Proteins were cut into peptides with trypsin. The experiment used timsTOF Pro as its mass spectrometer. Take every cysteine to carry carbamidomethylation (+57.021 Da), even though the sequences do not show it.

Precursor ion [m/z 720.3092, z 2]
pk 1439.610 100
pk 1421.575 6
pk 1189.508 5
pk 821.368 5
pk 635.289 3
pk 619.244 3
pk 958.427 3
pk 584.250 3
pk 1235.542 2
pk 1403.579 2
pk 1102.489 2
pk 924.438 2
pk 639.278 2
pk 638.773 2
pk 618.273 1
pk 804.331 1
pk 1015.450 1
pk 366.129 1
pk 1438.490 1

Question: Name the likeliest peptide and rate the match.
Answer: YSSSGHWNNTMR
Posterior probability: 0.99

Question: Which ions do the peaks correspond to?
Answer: [(619.24, "b6"), (635.29, "y5"), (638.77, "y11^2"), (639.28, "y11^2 M+1"), (821.37, "y6"), (958.43, "y7"), (1015.45, "y8"), (1102.49, "y9"), (1189.51, "y10"), (1439.61, "precursor")]